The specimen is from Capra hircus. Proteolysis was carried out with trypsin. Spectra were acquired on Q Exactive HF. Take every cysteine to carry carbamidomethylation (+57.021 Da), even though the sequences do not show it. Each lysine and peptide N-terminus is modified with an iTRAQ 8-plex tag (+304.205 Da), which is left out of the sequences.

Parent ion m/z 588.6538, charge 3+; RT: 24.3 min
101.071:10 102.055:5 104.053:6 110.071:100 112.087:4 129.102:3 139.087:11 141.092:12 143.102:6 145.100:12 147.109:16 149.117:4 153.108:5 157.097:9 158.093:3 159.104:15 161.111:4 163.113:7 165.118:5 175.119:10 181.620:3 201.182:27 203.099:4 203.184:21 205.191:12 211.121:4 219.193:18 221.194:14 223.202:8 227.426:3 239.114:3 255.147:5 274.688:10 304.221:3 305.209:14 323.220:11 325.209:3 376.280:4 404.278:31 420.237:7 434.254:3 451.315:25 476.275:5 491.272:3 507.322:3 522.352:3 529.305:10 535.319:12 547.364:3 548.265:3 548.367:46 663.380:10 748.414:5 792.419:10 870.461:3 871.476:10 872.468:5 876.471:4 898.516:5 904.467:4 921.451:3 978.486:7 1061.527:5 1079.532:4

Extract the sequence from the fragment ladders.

The precursor at m/z 588.6538, charge 3+, has a neutral mass of 1762.940 Da.

The b series is read from the N-terminus and starts from a proton (1.007):
b1 404.278: +403.271 = V with the terminal +304.21
b2 535.319: +131.041 = M
b3 663.380: +128.061 = Q
b4 792.419: +129.039 = E
b5 921.451: +129.032 = tentatively E
b6 978.486: +57.035 = G
b7 1079.532: +101.046 = T
Remaining mass between the last b ion and MH+ - H2O: 666.40 = an unassigned stretch

The steps fix VMQE<129.032>GT<666.40>, where a mass stands for residues that they leave open.

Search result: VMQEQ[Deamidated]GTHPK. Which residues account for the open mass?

Q[Deamidated] accounts for the 129.032 gap (calc. 129.043).
HPK[iTRAQ8plex] accounts for the 666.40 gap (calc. 666.412).
Total: 1762.950 Da calculated, 1762.940 Da from the precursor.

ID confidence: 98%
Assignments: 110.071 -> imm H, 548.367 -> y2, 404.278 -> b1, 451.315 -> y1, 305.209 -> intact tag, 535.319 -> b2, 792.419 -> b4, 101.071 -> imm Q, 663.380 -> b3, 274.688 -> y2++, 978.486 -> b6, 104.053 -> imm M, 1061.527 -> b7-H2O, 102.055 -> imm E, 376.280 -> a1, 1079.532 -> b7, 921.451 -> b5, 239.114 -> internal TH, 507.322 -> a2